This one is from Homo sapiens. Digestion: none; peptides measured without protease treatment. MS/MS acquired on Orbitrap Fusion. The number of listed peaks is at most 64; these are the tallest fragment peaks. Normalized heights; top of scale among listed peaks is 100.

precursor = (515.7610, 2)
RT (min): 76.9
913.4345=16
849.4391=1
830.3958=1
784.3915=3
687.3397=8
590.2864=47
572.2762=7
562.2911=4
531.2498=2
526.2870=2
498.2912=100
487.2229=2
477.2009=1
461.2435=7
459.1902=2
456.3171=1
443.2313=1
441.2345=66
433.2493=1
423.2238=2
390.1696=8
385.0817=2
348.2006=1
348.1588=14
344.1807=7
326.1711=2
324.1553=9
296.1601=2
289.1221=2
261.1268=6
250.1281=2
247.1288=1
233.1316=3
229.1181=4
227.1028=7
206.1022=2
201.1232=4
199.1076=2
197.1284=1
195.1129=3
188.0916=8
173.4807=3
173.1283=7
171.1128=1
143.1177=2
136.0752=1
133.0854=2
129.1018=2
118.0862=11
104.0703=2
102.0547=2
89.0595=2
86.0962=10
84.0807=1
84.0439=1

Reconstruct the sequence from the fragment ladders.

With m/z 515.7610 and charge 2+, the precursor has a neutral mass of 1029.507 Da.

Starting from water plus a proton (19.018), the y series reads from the C-terminus:
y1 118.0862: +99.0684 = V
y2 247.1288: +129.0426 = E
y3 344.1807: +97.0519 = P
y4 441.2345: +97.0538 = P
y(n) 830.3958: +389.1613 = a gap (residues unknown)
Beyond the last y ion, up to the whole peptide (MH+): 200.12 = a mass that would fit L/I + S, or T + V

In the b series, reading runs from the N-terminus and begins at a proton (1.007):
b2 201.1232: +200.1159 = a mass that would fit L/I + S, or T + V
b3 348.1588: +147.0356 = M(+15.99)
b4 461.2435: +113.0847 = L/I
b5 590.2864: +129.0429 = E
b6 687.3397: +97.0533 = P
b7 784.3915: +97.0518 = P
b8 913.4345: +129.0430 = E
The last b ion falls 99.07 short of MH+ minus water, which corresponds to V

These steps get as far as <200.1159>M(ox)LEPPEV, leaving the gaps open. I and L are not distinguished.

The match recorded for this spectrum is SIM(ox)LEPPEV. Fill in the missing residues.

200.1159: SI, 200.116 by calculation
Whole peptide: calculated 1029.505 Da, measured 1029.507.

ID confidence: high
Assignments:
mz,ion
118.0862,y1
247.1288,y2
344.1807,y3
441.2345,y4
830.3958,y7
201.1232,b2
348.1588,b3
461.2435,b4
590.2864,b5
687.3397,b6
784.3915,b7
913.4345,b8
229.1181,y2-H2O
326.1711,y3-H2O
423.2238,y4-H2O
443.2313,b4-H2O
526.2870,b5-CH4SO
572.2762,b5-H2O
849.4391,b8-CH4SO
173.1283,a2
433.2493,a4
562.2911,a5
195.1129,int PP
199.1076,int EP-CO
227.1028,int EP
233.1316,int IM(ox)-CO
261.1268,int IM(ox)
324.1553,int EPP
390.1696,int M(ox)LE
487.2229,int M(ox)LEP
84.0439,imm E-H2O
86.0962,imm L/I
102.0547,imm E